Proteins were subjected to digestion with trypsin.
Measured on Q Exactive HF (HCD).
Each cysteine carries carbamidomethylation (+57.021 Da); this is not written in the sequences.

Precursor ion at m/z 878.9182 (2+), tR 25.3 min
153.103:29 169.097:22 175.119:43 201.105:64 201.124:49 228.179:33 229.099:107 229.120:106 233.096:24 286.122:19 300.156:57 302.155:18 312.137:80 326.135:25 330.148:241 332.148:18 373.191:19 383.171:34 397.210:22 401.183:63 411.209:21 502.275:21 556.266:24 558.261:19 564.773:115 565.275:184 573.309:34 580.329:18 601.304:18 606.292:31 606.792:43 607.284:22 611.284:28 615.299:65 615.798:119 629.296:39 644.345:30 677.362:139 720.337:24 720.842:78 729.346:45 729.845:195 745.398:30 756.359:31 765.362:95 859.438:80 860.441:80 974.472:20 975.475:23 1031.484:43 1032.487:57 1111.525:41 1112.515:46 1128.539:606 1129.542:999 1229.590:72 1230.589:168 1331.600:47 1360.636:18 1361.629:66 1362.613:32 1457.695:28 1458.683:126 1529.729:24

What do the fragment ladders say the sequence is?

Precursor m/z = 878.9182, charge = 2+, neutral mass = 1755.822 Da.

y ions read from the C-terminal end; the starting point is water plus a proton (19.018):
y1 175.119: +156.101 = R
y? 502.275: +327.156 = an unread stretch
y? 573.309: +71.034 = A
y? 644.345: +71.036 = A
y? 745.398: +101.053 = T
y? 859.438: +114.040 = N
y? 974.472: +115.034 = D
y? 1031.484: +57.012 = G
y? 1128.539: +97.055 = P
y? 1229.590: +101.051 = T
y? 1360.636: +131.046 = M
y? 1457.695: +97.059 = P
From the end of the y ladder to the whole peptide (MH+): 299.13 = an unread stretch

The b-ion series, read from the N-terminus, with a start of 1.007 (one proton):
b2 229.120: +228.113 = perhaps D + L/I, or E + V, or M + P (order unknown)
b3 300.156: +71.036 = A
b4 397.210: +97.054 = P
b6 629.296: +232.086 = perhaps M + T (order unknown)

Partial sequence: [228.113]APMTPGDNTAA[327.156]R.

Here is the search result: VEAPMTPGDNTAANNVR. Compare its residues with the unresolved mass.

228.113 Da is VE, whose residues add up to 228.111.
327.156 Da is NNV, whose residues add up to 327.154.
The peptide's calculated mass is 1755.821 Da.

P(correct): 0.99
Fragment annotation: y(1) at 175.119; a(2) at 201.124; b(2) at 229.120; b(3) at 300.156; int PMT-H2O at 312.137; int PMT at 330.148; b(4) at 397.210; y(4) at 502.275; y(11)-NH3++ at 556.266; y(11)++ at 564.773; y(5) at 573.309; a(6) at 601.304; y(12)-H2O++ at 606.292; y(12)-NH3++ at 606.792; b(6)-H2O at 611.284; y(12)++ at 615.299; b(6) at 629.296; y(6) at 644.345; y(14)-H2O++ at 720.337; y(14)-NH3++ at 720.842; y(14)++ at 729.346; y(7) at 745.398; y(15)-NH3++ at 756.359; b(8)-H2O at 765.362; y(8) at 859.438; y(8) 13C at 860.441; y(9) at 974.472; y(9) 13C at 975.475; y(10) at 1031.484; y(11)-NH3 at 1111.525; y(11) at 1128.539; y(12) at 1229.590; y(13) at 1360.636; y(14) at 1457.695